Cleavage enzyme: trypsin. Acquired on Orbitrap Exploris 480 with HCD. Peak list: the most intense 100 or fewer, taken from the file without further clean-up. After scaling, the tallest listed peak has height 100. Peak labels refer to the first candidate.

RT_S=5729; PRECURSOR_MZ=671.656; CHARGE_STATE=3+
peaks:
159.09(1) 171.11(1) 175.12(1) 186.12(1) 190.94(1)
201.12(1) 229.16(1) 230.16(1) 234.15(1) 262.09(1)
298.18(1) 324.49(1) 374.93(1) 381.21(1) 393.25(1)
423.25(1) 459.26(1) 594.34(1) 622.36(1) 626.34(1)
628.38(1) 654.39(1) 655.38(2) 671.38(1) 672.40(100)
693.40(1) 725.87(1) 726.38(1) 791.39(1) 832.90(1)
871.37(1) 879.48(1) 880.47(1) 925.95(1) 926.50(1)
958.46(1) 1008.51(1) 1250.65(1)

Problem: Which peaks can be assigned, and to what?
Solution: {"234.15": "y2 +SK", "381.21": "y3 +F", "622.36": "y5 +QI", "693.40": "y6 +A", "879.48": "y7 +W", "1008.51": "y8 +E", "1250.65": "y11 +GGK", "725.87": "y13^2+ +AE", "791.39": "y14^2+ +M", "171.11": "b2 +VA", "159.09": "imm(W)", "726.38": "y13^2+ isotope"}

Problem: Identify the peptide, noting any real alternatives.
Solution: VANM(+15.99)MAEGGKEWAQIFSK
Est. probability: 0.95
Competing matches: none in contention

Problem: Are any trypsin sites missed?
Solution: 1 in total, after K10.

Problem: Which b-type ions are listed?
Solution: b2.

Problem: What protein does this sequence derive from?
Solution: Phospholipase B-like 1 (Plbd1, Q8VCI0), residues 329 to 346.